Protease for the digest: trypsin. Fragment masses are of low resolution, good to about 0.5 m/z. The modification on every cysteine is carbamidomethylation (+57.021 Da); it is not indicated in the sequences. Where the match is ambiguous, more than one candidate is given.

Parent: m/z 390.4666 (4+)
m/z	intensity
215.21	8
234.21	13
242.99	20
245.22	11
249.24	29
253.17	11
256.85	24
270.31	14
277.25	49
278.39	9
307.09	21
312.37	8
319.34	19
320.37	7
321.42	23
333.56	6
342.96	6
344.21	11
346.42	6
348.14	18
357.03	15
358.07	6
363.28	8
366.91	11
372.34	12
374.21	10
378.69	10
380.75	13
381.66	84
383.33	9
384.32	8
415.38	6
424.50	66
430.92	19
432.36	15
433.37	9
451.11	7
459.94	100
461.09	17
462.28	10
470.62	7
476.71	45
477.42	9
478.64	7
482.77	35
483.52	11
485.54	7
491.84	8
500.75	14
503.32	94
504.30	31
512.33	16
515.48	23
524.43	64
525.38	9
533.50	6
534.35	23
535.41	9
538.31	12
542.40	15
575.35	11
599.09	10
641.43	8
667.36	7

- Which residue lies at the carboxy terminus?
  K, lysine.

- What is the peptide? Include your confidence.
  IRLEEADKQIESK (0.99)

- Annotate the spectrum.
  234.21 -> y_2 | 256.85 -> b_4²⁺ | 270.31 -> b_2 | 321.42 -> b_5²⁺ | 357.03 -> b_6²⁺ | 363.28 -> y_3 | 366.91 -> y_6²⁺ | 383.33 -> b_3 | 424.50 -> y_7²⁺ | 459.94 -> y_8²⁺ | 482.77 -> y_12³⁺ | 512.33 -> b_4 | 524.43 -> y_9²⁺ | 542.40 -> b_9²⁺ | 599.09 -> b_10²⁺ | 641.43 -> b_5

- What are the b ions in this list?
  b2, b3, b4, b5, b6, b9 and b10.

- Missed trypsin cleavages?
  The enzyme failed to cut after R2 and K8, giving a count of 2.

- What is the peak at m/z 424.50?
  Ion: y_7²⁺. m/z: 424.50. Corresponds to the last 7 residues (DKQIESK), charge 2+.

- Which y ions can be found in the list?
  y2, y3, y6, y7, y8, y9 and y12.